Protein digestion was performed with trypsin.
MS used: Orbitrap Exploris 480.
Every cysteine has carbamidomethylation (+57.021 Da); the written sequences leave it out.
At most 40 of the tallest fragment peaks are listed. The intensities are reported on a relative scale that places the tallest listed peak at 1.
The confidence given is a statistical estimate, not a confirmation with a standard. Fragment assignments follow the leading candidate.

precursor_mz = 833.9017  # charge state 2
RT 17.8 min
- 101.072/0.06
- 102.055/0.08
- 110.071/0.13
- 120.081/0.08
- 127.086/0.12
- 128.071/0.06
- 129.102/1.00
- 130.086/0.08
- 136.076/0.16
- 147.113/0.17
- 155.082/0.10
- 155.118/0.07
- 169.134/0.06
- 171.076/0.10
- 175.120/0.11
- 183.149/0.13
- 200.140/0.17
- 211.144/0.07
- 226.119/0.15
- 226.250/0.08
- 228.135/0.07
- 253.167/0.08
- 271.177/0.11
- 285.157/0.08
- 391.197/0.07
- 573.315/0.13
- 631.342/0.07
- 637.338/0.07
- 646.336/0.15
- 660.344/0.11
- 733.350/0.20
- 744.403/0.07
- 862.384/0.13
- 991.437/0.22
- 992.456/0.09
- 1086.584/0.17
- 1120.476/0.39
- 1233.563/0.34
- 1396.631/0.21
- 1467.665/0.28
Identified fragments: 175.120 = y1 | 573.315 = y5 | 733.350 = y6 | 991.437 = y8 | 1120.476 = y9 | 1233.563 = y10 | 1396.631 = y11 | 1467.665 = y12 | 200.140 = b2 | 271.177 = b3 | 253.167 = b3-H2O | 127.086 = int. PG-CO | 155.082 = int. PG | 102.055 = E immonium | 136.076 = Y immonium
ID: AKAYLEEECPGMLR
Probability: 0.99
Modified residues: only the fixed ones; Formula: C71H115N19O23S2; Calculated mass: 1665.7855 Da; Explained intensity: 45%; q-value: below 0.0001; Measured neutral mass: 1665.789 Da; Order not shown by the fragments: A1-K2, P10-L13